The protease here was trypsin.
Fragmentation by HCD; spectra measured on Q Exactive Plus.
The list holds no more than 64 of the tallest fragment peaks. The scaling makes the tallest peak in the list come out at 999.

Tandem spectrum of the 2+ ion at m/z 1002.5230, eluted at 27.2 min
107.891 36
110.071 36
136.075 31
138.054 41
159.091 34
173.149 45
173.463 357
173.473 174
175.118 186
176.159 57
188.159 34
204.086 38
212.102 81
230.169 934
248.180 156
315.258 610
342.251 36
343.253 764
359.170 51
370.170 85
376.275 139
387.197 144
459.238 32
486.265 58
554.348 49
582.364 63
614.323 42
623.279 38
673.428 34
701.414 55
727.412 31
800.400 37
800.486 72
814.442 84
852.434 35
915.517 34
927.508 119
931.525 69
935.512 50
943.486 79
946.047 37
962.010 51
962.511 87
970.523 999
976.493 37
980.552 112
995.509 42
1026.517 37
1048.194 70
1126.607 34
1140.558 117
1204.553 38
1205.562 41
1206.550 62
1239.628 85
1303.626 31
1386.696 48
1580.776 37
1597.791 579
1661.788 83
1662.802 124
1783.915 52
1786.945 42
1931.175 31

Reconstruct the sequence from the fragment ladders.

Precursor (2+) at m/z 1002.5230: neutral mass 2003.031 Da.

y series, reading in from the C-terminus, initial value water plus a proton (19.018):
y1 175.118: +156.100 = R
y3 387.197: +212.079 = possibly D + P (order not shown)
y4 486.265: +99.068 = V
y5 614.323: +128.058 = Q
y6 727.412: +113.089 = L/I
y7 814.442: +87.030 = S
y8 943.486: +129.044 = E
y10 1204.553: +261.067 = possibly C(+57.02) + T, or M(+15.99) + N (order not shown)
y11 1303.626: +99.073 = V
y ion 1661.788: +358.162 = a gap (residues unknown)
From the final y ion to the whole peptide (MH+): 342.25 = L/I with the terminal +229.16

b ladder from the N-terminus, baseline proton = 1.007:
b1 343.253: +342.246 = L/I with the terminal +229.16
b3 554.348: +211.095 = possibly N + P (order not shown)
b4 701.414: +147.066 = F
b5 800.486: +99.072 = V

Sequence with mass gaps: [TMT6plex]-L[211.095]FV[261.067]ESLQV[212.079]R. L = Leu or Ile.

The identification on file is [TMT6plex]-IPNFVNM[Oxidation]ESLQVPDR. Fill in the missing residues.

Gap 211.095 -> PN (211.096)
Gap 261.067 -> NM[Oxidation] (261.078)
Gap 212.079 -> PD (212.080)
Peptide mass: 2003.035 Da (calculated).

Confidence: 0.99
Ion assignments: parent-CH4SO++ at 970.523, intact tag at 230.169, b1 at 343.253, a1 at 315.258, y14-CH4SO at 1597.791, y1 at 175.118, y3 at 387.197, y14 isotope at 1662.802, y10-CH4SO at 1140.558, y11-CH4SO at 1239.628, y3-NH3 at 370.170, y7 at 814.442, y14 at 1661.788, y8 at 943.486, b5 at 800.486, y4 at 486.265, b4 at 701.414, internal PNF at 359.170, b3 at 554.348, y12-CH4SO at 1386.696, y5 at 614.323, y10 isotope at 1205.562, y10 at 1204.553, y9-CH4SO at 1026.517, b8-CH4SO at 1126.607, y6 at 727.412, y11 at 1303.626